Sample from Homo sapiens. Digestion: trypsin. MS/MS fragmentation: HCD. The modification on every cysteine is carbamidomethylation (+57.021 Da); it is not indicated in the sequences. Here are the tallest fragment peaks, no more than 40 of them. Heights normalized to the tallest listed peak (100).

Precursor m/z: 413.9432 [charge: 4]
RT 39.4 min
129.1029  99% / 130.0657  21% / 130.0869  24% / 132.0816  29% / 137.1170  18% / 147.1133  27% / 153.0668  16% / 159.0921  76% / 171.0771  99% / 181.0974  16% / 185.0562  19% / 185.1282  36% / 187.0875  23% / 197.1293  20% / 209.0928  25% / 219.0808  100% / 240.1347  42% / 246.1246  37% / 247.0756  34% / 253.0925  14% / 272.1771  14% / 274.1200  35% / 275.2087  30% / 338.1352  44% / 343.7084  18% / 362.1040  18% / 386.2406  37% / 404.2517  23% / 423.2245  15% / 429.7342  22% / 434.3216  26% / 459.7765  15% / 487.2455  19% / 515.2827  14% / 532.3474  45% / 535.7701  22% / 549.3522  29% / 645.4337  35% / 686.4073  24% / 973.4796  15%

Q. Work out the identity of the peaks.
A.
  147.11 y1
  275.21 y2
  404.25 y3
  532.35 y4
  645.43 y5
  459.78 y7++
  247.08 b2
  362.10 b3
  129.10 y1-H2O
  130.09 y1-NH3
  386.24 y3-H2O
  219.08 a2
  159.09 Imm-W

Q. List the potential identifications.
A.
  DMDDEESWIKEKK, probability 99%

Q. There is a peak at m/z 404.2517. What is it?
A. What appears at m/z 404.2517 is y3, namely the last 3 residues (EKK), charge 1+.

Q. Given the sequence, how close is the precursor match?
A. Since the calculated m/z is 413.9423, the error works out to +2.3 ppm.

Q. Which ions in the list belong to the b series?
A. b2 and b3.

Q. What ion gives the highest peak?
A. m/z 219.0808 represents a2, namely the first 2 residues (DM), charge 1+, minus CO.